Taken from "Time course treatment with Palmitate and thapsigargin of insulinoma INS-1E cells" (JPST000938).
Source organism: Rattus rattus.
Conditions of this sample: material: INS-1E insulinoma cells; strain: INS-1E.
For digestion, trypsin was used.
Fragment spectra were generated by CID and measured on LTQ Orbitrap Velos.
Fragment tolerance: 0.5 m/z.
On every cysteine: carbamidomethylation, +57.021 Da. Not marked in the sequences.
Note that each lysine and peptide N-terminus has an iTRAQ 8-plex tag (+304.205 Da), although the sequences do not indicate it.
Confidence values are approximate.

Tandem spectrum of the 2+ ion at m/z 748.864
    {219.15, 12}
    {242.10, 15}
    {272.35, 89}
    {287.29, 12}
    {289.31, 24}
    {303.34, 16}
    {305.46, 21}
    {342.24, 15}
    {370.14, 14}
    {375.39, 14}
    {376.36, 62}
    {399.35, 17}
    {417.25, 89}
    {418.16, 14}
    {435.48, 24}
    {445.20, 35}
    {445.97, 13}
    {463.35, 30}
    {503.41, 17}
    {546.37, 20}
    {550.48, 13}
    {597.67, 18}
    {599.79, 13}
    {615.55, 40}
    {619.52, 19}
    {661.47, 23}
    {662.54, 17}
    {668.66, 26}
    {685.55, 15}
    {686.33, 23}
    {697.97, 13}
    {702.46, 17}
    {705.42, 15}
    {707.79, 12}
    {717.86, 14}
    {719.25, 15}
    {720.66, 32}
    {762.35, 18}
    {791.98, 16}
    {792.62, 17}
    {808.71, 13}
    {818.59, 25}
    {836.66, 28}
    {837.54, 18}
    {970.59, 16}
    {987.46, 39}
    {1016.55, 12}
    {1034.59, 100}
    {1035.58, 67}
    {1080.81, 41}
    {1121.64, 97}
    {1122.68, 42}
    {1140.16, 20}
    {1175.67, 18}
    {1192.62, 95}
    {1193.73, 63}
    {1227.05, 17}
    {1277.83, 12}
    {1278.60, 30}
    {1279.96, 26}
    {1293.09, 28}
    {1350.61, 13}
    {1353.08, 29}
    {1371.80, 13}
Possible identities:
  ASPFEEDQNR | 0.95
Modifications: only the fixed ones | Chemical formula: C56[13C]7H97N18[15N]O23 | Bonds covered: 5 of 9
Interpreted peaks:
289.31,y2
417.25,y3
661.47,y5
1034.59,y8
1121.64,y9
376.36,b1
463.35,b2
836.66,b5
399.35,y3-H2O
1016.55,y8-H2O
818.59,b5-H2O
435.48,a2
418.16,y3 13C
837.54,b5 13C
1035.58,y8 13C
1122.68,y9 13C